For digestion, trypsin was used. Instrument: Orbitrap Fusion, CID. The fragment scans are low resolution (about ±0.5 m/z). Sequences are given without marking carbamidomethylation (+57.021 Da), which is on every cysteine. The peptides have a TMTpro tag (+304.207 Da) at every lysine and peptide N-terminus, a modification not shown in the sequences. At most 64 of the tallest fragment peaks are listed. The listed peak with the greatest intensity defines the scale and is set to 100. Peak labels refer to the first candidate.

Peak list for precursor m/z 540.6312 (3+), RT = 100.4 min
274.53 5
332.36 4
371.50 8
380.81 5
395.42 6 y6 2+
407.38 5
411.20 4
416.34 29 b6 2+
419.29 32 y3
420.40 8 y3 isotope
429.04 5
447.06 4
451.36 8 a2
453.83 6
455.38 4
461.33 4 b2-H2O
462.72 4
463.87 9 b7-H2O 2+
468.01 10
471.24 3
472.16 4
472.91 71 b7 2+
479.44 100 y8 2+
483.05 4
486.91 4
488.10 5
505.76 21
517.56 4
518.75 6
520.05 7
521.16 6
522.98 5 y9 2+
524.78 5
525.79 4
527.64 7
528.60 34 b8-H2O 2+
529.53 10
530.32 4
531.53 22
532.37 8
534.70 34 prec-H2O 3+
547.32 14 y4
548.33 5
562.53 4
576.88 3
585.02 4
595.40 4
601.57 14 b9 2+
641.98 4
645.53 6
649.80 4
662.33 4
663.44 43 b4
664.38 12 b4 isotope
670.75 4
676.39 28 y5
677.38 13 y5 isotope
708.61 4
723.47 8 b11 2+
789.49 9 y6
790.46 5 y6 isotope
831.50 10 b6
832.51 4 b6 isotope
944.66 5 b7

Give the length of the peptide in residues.
12 residues long.

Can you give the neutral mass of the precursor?
Neutral mass = 3 × (m/z − 1.00728) = 1618.872 Da.

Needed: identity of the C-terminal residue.
Arginine, R.

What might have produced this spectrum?
SSPSPALEQPFR
Confidence: confident, 99%

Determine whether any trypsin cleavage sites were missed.
The peptide contains none.